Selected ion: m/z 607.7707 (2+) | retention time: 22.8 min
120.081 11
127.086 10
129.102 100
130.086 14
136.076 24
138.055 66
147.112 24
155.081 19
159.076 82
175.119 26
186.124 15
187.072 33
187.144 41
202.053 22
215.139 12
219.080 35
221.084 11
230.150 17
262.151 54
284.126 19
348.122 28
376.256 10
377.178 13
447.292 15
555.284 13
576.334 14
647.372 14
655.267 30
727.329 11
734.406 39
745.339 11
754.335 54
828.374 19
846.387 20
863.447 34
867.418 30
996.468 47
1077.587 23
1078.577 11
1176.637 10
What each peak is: y1 +R at 175.119; y2 +S at 262.151; y3 +D at 377.178; y5 +YD at 655.267; y6 +V at 754.335; y7 +I at 867.418; y8 +E at 996.468; b2 +AM(ox) at 219.080; b3 +E at 348.122; b2-CH4SO at 155.081; b3-CH4SO at 284.126; Imm-Y at 136.076
Top hit: AM(ox)EIVYDDSR (prob. 0.99)
Modified residues: oxidation on M2
Theoretical neutral mass: 1213.5285 Da
Error: -1.4 ppm
Explained intensity: 35%
Bond coverage: 7 of 9
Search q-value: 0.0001
Measured neutral mass: 1213.527 Da
Stretches of unproven order: A1-M2, Y6-D7

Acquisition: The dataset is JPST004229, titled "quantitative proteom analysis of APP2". The sample is from Arabidopsis thaliana. Digestion enzyme: trypsin. Recorded with HCD fragmentation (instrument: Orbitrap Exploris 480).